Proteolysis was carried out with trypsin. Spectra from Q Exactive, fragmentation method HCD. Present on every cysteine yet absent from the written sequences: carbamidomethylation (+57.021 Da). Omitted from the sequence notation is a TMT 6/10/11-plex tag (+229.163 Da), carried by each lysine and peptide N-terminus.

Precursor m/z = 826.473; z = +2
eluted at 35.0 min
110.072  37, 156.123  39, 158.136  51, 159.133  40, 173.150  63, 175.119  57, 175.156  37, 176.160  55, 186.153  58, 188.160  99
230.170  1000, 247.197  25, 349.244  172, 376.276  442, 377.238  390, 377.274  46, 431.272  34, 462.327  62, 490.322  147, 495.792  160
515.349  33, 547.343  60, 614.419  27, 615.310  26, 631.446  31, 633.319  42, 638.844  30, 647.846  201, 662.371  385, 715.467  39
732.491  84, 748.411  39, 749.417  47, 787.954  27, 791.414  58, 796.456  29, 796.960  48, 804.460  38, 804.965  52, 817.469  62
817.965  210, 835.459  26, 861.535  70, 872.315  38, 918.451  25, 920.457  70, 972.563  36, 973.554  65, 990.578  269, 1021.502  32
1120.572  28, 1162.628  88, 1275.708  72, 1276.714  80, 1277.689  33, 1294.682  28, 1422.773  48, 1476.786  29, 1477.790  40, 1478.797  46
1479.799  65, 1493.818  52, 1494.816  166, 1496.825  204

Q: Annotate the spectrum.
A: cleaved tag 230.170; y1 376.276; b1 377.238; b4 662.371; y6 990.578; p-NH3++ 817.965; a1 349.244; y6++ 495.792; b2 490.322; y8 1162.628; y4 732.491; y9 M+1 1276.714; y9 1275.708; y5 861.535; b6 920.457; y6-NH3 973.554; a2 462.327; p-H2O++ 817.469; b3 547.343; b5 791.414; y4-NH3 715.467; y6-H2O 972.563; y5++ 431.272; y2-NH3 515.349; b7 1021.502; y3 631.446; b9++ 638.844; b8 1120.572; y3-NH3 614.419

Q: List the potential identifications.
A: FLGDEETVRK (very strong)

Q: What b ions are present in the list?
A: b1, b2, b3, b4, b5, b6, b7, b8 and b9.

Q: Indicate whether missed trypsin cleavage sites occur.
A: The enzyme failed to cut after R9, giving a count of 1.